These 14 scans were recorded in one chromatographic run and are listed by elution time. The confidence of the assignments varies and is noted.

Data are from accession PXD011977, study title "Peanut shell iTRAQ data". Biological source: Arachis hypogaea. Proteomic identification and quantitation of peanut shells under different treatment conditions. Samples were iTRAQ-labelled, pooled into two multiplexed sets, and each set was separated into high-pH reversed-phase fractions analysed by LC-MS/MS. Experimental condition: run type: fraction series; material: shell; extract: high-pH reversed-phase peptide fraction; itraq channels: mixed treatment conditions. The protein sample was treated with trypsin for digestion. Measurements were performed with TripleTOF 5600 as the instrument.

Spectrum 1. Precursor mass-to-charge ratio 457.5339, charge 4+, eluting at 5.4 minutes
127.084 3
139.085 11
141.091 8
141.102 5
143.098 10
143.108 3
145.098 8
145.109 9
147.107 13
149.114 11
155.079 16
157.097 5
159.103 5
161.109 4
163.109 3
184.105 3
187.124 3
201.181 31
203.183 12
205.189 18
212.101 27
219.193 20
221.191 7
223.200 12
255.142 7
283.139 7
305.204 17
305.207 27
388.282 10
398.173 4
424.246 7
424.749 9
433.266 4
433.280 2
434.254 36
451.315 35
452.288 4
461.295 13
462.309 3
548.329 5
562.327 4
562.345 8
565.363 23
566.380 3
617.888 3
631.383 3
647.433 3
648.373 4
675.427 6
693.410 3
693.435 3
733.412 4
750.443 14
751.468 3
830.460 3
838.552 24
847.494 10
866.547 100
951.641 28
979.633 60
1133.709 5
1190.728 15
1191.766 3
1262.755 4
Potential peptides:
  [+304.2054]-EK[+304.2054]LPGGANK[+304.2054] via the M+1 peak - near certain, 99%
Measured neutral mass: 1826.106 Da (M+1 peak)
Fragment annotation:
127.084 PG-CO internal
155.079 PG internal
212.101 PGG internal
283.139 PGGA internal
424.246 y6(2+)
424.749 y6(2+) M+1
434.254 b1
451.315 y1
548.329 y2-NH3
565.363 y2
631.383 b7(2+)
693.410 y4
733.412 y5-NH3
750.443 y5
830.460 y6-NH3
838.552 a2
847.494 y6
866.547 b2
951.641 a3
979.633 b3
1133.709 b5
1190.728 b6

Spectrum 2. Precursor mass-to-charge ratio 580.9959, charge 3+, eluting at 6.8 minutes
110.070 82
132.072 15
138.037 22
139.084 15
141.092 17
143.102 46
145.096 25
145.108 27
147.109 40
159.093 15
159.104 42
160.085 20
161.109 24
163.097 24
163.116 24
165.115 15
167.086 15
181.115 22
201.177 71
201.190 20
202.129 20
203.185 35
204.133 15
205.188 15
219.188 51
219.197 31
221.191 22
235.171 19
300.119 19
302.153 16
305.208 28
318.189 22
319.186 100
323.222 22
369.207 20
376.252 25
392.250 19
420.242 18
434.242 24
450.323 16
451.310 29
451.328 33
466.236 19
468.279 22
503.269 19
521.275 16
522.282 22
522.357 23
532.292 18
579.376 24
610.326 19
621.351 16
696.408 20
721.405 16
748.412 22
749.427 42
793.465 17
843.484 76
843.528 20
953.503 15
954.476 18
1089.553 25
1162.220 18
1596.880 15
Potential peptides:
  [+304.2054]-SEVQFGHAGAK[+304.2054] via the M+2 peak - likely, 65%
Measured neutral mass: 1739.966 Da (M+2 peak)
Fragment annotation:
110.070 Imm-H
392.250 b1
451.310 y1
503.269 b2-H2O
522.357 y2
579.376 y3
748.412 b4
1089.553 b7

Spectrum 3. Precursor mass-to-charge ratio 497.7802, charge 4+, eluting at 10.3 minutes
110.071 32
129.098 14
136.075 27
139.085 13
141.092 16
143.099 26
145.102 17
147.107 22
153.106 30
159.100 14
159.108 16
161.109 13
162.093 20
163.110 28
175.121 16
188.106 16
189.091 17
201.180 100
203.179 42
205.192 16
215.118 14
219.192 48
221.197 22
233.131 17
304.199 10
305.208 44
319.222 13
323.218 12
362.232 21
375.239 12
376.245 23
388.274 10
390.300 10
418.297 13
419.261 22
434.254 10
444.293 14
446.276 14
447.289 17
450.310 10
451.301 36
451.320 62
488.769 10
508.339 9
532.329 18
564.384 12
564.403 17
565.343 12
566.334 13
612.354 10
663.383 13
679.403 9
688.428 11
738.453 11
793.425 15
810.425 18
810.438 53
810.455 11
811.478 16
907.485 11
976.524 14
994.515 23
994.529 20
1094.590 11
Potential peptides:
  [+304.2054]-RFSDPSVQSDIK[+304.2054] via the M+1 peak - toss-up, 60%
  [+304.2054]-RFSDPSVQ[+0.9840]SDIK[+304.2054] - long shot, 10%
Measured neutral mass: 1987.092 Da (M+1 peak)
Fragment annotation (top candidate):
451.320 y1
488.769 b6-H2O(2+)
564.403 y2
793.425 b4-NH3
810.438 b4
907.485 b5
976.524 b6-H2O
994.529 b6

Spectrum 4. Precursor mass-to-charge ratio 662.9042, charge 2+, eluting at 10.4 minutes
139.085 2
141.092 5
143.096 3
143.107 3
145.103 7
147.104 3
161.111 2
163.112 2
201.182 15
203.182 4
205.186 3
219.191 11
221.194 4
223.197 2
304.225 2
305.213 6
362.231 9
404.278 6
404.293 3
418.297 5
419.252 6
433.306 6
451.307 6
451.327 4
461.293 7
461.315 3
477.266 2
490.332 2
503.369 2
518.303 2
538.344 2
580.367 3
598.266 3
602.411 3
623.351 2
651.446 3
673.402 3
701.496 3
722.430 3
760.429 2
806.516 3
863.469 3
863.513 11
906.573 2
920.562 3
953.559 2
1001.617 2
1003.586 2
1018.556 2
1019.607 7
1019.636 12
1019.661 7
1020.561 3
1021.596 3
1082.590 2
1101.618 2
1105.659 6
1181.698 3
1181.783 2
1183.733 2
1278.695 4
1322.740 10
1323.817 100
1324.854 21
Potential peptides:
  [+304.2054]-GVPDLSK[+304.2054] via the M+1 peak - toss-up, 40%
Measured neutral mass: 1323.794 Da (M+1 peak)
Fragment annotation:
362.231 b1
433.306 a2
451.307 y1
461.293 b2
538.344 y2
651.446 y3
863.513 y5

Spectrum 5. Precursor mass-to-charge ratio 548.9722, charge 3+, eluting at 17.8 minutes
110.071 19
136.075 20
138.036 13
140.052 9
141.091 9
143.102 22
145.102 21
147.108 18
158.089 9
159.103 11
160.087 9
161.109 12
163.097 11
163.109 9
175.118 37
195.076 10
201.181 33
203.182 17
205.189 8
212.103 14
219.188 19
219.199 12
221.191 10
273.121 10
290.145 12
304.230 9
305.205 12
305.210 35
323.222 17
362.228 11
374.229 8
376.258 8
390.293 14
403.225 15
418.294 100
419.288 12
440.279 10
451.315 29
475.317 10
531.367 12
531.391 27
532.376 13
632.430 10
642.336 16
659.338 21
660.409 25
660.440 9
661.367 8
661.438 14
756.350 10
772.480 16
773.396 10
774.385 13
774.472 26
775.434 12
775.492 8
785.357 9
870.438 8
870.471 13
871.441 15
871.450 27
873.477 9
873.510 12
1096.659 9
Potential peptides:
  [+304.2054]-ILENPNQQLDR via the M+1 peak - very likely, 95%
Measured neutral mass: 1643.895 Da (M+1 peak)
Fragment annotation:
158.089 y1-NH3
175.118 y1
273.121 y2-NH3
290.145 y2
305.210 tag ion
390.293 a1
403.225 y3
418.294 b1
531.391 b2
632.430 a3
659.338 y5
660.409 b3
756.350 y6-NH3
773.396 y6
774.472 b4
870.438 y7
871.441 y7 M+1

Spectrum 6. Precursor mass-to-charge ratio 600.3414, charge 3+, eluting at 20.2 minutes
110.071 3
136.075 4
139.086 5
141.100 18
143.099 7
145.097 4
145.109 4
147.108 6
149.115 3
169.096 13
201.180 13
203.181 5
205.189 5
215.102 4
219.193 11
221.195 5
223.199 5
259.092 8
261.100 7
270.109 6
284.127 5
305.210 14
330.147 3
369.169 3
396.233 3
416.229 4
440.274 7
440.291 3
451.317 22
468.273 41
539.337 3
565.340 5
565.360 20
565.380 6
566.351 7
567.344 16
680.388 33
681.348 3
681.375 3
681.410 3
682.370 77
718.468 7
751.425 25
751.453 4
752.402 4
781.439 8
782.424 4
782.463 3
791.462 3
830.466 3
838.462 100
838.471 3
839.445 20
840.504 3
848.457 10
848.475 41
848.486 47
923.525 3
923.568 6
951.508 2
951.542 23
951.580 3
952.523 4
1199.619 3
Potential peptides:
  [+304.2054]-YVN[+0.9840]VGIPAN[+0.9840]NK[+304.2054] - very likely, 90%
  [+304.2054]-YVN[+0.9840]VGIPANN[+0.9840]K[+304.2054] - long shot, 10%
Protein match: Small ribosomal subunit protein uS2 (Ahy_A02g009225, A0A445EGE9)
Organism: Arachis hypogaea
Measured neutral mass: 1798.002 Da
Fragment annotation (top candidate):
136.075 Imm-Y
169.096 PA internal
215.102 VN[+0.9840] internal
305.210 tag ion
416.229 y5-NH3(2+)
451.317 y1
468.273 b1
565.360 y2
567.344 b2
680.388 y3
682.370 b3
751.425 y4
781.439 b4
838.462 b5
848.475 y5
951.542 b6

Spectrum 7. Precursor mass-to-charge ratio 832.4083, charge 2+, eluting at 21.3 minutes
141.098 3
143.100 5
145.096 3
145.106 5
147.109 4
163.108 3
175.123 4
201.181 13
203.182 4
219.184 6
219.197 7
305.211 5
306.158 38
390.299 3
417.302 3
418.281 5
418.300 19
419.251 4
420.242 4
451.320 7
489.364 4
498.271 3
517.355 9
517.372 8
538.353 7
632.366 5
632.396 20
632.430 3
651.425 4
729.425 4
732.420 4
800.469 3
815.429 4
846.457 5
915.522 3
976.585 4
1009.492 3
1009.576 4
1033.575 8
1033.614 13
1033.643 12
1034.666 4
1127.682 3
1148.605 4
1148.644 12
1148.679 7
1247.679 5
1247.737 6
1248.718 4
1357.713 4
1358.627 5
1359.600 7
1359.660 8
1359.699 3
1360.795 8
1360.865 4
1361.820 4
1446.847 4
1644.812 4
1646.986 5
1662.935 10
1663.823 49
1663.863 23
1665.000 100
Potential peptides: unidentified
Measured neutral mass: 1662.802 Da

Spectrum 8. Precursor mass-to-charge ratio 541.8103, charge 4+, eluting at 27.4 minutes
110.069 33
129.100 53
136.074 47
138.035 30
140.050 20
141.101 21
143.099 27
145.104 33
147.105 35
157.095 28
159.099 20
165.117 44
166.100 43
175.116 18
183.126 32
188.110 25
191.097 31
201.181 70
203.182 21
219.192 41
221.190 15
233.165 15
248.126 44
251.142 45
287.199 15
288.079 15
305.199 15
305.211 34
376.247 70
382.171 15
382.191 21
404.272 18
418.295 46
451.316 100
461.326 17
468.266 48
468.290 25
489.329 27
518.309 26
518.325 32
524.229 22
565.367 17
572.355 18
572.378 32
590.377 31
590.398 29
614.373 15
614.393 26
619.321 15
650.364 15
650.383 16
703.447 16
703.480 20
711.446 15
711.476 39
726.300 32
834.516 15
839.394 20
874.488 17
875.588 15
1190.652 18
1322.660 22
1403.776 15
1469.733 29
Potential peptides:
  [+304.2054]-VNLENVLEERDPK[+304.2054] via the M+1 peak - long shot, 35%
Measured neutral mass: 2163.212 Da (M+1 peak)
Fragment annotation:
305.211 tag ion
404.272 b1
451.316 y1
518.325 b2
614.373 b3-NH3
874.488 b5
1190.652 y7
1403.776 y9

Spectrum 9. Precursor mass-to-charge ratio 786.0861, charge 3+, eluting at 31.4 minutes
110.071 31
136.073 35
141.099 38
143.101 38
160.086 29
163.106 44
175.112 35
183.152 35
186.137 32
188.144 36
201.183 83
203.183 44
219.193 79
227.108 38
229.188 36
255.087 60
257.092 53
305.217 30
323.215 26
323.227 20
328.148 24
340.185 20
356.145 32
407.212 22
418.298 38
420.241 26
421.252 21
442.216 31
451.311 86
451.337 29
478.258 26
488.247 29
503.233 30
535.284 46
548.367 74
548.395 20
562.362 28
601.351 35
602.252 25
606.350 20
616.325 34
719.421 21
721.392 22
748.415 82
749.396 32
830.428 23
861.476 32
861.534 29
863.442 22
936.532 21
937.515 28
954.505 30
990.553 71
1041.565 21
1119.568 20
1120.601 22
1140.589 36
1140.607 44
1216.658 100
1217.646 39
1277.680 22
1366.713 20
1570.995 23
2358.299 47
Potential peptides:
  [+304.2054]-RPFYSNAPQ[+0.9840]EIFIQQGR - toss-up, 60%
Measured neutral mass: 2355.236 Da
Fragment annotation:
136.073 Imm-Y
305.217 tag ion
535.284 b6(2+)
601.351 y5
748.415 y6
937.515 b5-H2O
990.553 y8
1119.568 y9
1140.607 b7
1216.658 y10
1366.713 b9

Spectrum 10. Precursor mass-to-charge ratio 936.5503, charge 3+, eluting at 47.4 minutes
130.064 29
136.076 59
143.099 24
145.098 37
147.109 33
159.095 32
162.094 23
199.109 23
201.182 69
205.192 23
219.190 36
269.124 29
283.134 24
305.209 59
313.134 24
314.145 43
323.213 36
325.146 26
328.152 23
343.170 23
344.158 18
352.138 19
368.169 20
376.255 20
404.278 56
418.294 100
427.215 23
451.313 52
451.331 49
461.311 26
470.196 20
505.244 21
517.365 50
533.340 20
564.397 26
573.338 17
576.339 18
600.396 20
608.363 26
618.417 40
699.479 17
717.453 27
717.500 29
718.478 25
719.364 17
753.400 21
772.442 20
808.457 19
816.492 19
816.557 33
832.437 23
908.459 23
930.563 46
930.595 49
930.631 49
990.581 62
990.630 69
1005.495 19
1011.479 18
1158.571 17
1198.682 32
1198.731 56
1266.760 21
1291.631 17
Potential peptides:
  [+304.2054]-LVTVVNPGNPSGTYIPESLLK[+304.2054] via the M+1 peak - near certain, 98%
Measured neutral mass: 2806.629 Da (M+1 peak)
Fragment annotation:
136.076 Imm-Y
269.124 NPG internal
418.294 b1
451.313 y1
517.365 b2
564.397 y2
600.396 b3-H2O
618.417 b3
699.479 b4-H2O
816.557 b5
930.595 b6
990.630 y6
1198.731 b9
1266.760 y8

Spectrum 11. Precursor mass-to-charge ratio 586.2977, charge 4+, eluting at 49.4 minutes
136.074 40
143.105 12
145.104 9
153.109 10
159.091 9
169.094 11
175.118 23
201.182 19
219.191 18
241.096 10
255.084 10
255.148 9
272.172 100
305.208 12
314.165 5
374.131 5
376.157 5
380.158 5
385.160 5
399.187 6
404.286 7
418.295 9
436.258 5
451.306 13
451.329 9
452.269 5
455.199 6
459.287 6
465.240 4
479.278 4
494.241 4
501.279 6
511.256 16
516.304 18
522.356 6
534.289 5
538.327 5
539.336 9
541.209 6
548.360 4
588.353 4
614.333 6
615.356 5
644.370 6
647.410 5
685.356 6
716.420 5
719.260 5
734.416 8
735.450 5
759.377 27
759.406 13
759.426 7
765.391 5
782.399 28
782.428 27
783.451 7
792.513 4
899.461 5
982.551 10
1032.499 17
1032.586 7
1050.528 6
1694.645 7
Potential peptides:
  [+304.2054]-PGGAGDFGSYFSLPALNDPR - near certain, 99%
Protein match: Aconitate hydratase (Ahy_Scaffold1g107159, A0A444WUR2)
Organism: Arachis hypogaea
Measured neutral mass: 2341.162 Da
Fragment annotation:
136.074 Imm-Y
175.118 y1
255.148 y2-NH3
272.172 y2
459.287 b2
511.256 YFSL internal
516.304 b3
614.333 y5
644.370 b5
685.356 y6
759.406 b6
765.391 y7-NH3
782.428 y7
982.551 y9
1032.499 b9-H2O
1050.528 b9

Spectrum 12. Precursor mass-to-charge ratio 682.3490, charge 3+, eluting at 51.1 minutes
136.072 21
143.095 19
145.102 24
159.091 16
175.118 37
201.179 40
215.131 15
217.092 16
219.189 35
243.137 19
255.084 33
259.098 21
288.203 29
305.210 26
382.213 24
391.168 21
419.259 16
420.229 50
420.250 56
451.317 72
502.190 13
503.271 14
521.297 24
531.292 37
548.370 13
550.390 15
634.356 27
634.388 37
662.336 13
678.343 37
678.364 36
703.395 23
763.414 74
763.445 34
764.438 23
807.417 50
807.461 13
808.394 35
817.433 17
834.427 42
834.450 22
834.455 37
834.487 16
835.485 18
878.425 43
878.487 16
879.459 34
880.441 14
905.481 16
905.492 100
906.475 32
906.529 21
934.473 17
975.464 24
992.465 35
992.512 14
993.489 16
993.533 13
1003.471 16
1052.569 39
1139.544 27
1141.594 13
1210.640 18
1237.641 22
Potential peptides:
  [+304.2054]-N[+0.9840]TLEAAFNAEFNEIR via the M+1 peak - very likely, 90%
Measured neutral mass: 2044.025 Da (M+1 peak)
Fragment annotation:
175.118 y1
288.203 y2
503.271 b2-H2O
521.297 b2
531.292 y4
678.364 y5
763.414 b4
817.433 b5-NH3
834.450 b5
878.425 y7
905.492 b6
975.464 y8-NH3
992.465 y8
1052.569 b7
1139.544 y9
1237.641 b9

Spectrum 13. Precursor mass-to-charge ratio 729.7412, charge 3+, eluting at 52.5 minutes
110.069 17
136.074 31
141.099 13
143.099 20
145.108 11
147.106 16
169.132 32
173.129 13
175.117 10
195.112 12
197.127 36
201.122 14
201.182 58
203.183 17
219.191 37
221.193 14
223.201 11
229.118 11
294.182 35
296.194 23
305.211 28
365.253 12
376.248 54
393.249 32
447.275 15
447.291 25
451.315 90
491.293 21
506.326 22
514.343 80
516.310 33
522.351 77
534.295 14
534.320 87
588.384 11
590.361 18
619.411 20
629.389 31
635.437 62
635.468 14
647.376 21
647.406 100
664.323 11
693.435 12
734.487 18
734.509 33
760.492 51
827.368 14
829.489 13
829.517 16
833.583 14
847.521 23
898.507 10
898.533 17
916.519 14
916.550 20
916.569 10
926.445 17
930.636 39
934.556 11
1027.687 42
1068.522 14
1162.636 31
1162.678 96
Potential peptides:
  [+304.2054]-DEN[+0.9840]YVAALDVVLEK[+304.2054] - long shot, 25%
  [+304.2054]-AASSSSPSK[+304.2054]TRSISGR - long shot, 5%
Measured neutral mass: 2186.202 Da
Fragment annotation (top candidate):
136.074 Imm-Y
305.211 tag ion
451.315 y1
693.435 y3
827.368 b4
926.445 b5
1068.522 b7

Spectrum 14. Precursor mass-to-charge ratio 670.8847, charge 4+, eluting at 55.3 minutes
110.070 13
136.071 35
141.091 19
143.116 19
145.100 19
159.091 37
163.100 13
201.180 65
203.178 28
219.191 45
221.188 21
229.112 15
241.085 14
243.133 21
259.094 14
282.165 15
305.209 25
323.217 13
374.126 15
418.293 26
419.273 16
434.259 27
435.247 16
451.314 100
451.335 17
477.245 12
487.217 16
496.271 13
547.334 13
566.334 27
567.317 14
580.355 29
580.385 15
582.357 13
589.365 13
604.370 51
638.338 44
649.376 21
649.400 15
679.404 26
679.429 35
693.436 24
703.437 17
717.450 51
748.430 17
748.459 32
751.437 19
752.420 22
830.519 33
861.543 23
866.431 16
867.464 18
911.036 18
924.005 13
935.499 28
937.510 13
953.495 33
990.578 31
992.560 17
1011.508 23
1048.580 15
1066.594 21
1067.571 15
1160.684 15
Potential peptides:
  [+304.2054]-SSIGVLELGILN[+0.9840]AQGLMPMK[+304.2054] - likely, 65%
  [+304.2054]-SSIGVLELGILNAQGLMPMK[+304.2054] via the M+1 peak - long shot, 15%
  [+304.2054]-SSIGVLELGILNAQ[+0.9840]GLMPMK[+304.2054] - long shot, 10%
Measured neutral mass: 2679.510 Da
Fragment annotation (top candidate):
451.314 y1
582.357 y2
649.376 b4
679.404 y3
748.459 b5
752.420 y11-NH3(2+)
861.543 b6
990.578 b7
1160.684 b9